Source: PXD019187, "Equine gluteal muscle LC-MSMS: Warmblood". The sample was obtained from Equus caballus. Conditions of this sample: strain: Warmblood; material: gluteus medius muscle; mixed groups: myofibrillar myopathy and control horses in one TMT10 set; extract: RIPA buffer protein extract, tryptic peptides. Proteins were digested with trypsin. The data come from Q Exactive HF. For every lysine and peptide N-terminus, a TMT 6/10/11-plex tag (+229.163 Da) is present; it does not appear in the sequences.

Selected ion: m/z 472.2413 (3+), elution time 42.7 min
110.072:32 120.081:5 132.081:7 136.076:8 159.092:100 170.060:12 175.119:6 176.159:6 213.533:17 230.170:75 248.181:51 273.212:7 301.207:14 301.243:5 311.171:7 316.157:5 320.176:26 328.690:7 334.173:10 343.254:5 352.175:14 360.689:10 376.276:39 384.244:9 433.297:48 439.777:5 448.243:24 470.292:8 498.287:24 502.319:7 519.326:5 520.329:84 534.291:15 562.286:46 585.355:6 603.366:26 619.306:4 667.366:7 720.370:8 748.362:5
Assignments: 159.092 is imm W, 520.329 is y3, 230.170 is tag ion, 433.297 is y2, 562.286 is b3, 376.276 is y1, 603.366 is y4-CH4SO, 448.243 is b2, 498.287 is b3-CH4SO, 534.291 is a3, 301.207 is b1, 384.244 is b2-CH4SO, 720.370 is a4, 667.366 is y4, 502.319 is y3-H2O, 273.212 is a1, 748.362 is b4
Leading candidate: AM(ox)NWM(ox)SGK 99%
Modified residues: oxidation on M2 and oxidation on M5 | Molecular formula: C55[13C]8H101N13[15N]2O17S2 | Precursor mass error: -9.2 ppm | Share of listed intensity explained: 67% | Bonds covered: 7 of 7 | From protein: ATP-dependent 6-phosphofructokinase, muscle type (PFKM, Q867C9) | Taxon: Equus caballus